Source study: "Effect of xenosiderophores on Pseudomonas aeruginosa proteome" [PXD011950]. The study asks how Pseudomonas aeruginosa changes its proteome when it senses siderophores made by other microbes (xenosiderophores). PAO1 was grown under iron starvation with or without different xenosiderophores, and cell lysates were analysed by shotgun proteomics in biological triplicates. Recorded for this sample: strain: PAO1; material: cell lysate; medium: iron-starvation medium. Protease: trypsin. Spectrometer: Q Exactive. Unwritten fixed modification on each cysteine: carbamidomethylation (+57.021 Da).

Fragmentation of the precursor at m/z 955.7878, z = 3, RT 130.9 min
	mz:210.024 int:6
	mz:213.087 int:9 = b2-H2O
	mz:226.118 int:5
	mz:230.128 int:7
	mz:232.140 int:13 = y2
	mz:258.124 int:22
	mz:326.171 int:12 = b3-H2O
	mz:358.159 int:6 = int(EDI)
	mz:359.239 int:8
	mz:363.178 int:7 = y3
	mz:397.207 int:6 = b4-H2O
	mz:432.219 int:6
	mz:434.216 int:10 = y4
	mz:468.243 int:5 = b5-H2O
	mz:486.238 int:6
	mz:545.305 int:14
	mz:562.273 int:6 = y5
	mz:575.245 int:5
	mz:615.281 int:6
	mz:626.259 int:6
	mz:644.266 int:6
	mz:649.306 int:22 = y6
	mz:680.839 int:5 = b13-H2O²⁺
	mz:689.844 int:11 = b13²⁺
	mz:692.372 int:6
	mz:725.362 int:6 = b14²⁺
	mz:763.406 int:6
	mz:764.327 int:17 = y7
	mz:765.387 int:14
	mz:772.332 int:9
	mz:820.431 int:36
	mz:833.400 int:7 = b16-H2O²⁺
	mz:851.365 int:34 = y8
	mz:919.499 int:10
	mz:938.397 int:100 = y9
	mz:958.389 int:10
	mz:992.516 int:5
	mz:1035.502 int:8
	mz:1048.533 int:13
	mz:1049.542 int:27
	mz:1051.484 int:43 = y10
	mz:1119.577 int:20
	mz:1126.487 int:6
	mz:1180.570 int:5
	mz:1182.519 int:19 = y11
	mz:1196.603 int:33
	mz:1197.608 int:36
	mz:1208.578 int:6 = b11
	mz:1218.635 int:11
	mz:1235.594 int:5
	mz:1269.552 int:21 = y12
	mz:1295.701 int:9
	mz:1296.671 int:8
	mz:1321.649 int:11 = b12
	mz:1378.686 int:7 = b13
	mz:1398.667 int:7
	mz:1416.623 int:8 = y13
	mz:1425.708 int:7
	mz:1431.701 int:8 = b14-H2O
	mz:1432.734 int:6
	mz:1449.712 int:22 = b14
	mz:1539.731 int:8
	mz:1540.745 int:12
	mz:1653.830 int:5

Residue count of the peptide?
27 amino acid residues.

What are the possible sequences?
ETIAAEDILHDLGAFSMISSDSQAMGR
Probability correct: 99%
Competing matches: none found

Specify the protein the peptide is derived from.
Urease subunit alpha (ureC, Q9HUU5), residues 339 to 365.